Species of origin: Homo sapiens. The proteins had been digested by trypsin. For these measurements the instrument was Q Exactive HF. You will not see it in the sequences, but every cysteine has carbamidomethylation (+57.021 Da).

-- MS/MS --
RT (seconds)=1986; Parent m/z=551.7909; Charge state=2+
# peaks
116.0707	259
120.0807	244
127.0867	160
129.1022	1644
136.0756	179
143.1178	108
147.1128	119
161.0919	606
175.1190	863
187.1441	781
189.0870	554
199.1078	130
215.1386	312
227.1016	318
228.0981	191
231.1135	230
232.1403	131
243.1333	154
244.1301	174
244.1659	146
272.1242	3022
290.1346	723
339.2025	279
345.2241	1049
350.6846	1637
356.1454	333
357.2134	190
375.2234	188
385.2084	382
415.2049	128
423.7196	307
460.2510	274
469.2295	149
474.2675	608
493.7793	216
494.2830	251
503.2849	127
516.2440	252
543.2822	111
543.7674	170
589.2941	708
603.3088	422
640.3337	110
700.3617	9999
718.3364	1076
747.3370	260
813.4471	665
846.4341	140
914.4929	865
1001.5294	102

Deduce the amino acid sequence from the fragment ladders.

With a charge of 2+, the precursor at m/z 551.7909 amounts to 1101.567 Da as a neutral molecule.

The y-ion series, read from the C-terminus, with a start of 19.018 (water plus a proton):
y1 175.1190: +156.1012 = R
y2 232.1403: +57.0213 = G
y3 345.2241: +113.0838 = L/I
y4 474.2675: +129.0434 = E
y5 603.3088: +129.0413 = E
y6 700.3617: +97.0529 = P
y7 813.4471: +113.0854 = L/I
y8 914.4929: +101.0458 = T
y9 1001.5294: +87.0365 = S
Subtracting the last y ion from MH+: 101.05 = T

b series, N-terminal end first, starting from the mass of a proton (1.007):
b2 189.0870: +188.0797 = a gap that may be G + M, or S + T (this step gives no order)
b3 290.1346: +101.0476 = T

The peptide assignment is TSTIPEELGR, for which the calculated mass is 1101.567 Da. The mass differences alone cannot distinguish L from I.

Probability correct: 0.99
Peak identities:
mz,ion
700.3617,y6+
272.1242,b3-H2O+
350.6846,y6++
345.2241,y3+
914.4929,y8+
175.1190,y1+
187.1441,TI-CO internal
290.1346,b3+
813.4471,y7+
474.2675,y4+
161.0919,a2+
189.0870,b2+
603.3088,y5+
385.2084,b4-H2O+
356.1454,PEE internal
227.1016,PE internal
215.1386,TI internal
243.1333,EL internal
469.2295,IPEE internal
232.1403,y2+
199.1078,PE-CO internal
543.2822,prec-NH3++
1001.5294,y9+